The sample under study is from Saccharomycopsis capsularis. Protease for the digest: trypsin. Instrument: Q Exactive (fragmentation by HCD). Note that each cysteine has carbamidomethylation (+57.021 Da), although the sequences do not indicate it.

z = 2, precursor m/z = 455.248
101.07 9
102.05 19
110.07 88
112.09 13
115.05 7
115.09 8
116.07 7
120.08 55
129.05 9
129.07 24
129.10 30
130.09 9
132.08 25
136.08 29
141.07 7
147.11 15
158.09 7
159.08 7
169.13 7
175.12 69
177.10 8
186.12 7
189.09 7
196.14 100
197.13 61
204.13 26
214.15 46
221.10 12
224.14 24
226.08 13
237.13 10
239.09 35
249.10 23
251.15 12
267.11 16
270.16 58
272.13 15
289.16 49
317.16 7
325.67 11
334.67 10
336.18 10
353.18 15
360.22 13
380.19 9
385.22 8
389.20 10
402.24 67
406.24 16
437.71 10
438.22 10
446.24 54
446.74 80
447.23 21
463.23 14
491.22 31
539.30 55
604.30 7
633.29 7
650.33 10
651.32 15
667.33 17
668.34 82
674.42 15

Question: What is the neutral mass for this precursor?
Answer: It comes to 908.481 Da, via (m/z − 1.00728) × 2.

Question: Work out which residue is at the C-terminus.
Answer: Arginine, symbol R.

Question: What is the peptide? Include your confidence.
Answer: QIEHLNR (prob. 0.99)

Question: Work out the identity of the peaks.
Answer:
110.07	Imm-H
668.34	y5
446.74	precursor-17^2+
175.12	y1
402.24	y3
270.16	y4^2+
539.30	y4
446.24	precursor-18^2+
289.16	y2
214.15	a2
491.22	b4-17
224.14	b2-18
249.10	EH-18 internal
102.05	Imm-E
267.11	EH internal
272.13	y2-17
651.32	y5-17
353.18	b3-18
112.09	Imm-R-17
251.15	HL internal
325.67	y5-18^2+
650.33	y5-18
334.67	y5^2+
380.19	IEH internal
101.07	a1
385.22	y3-17
604.30	b5-17
158.09	y1-17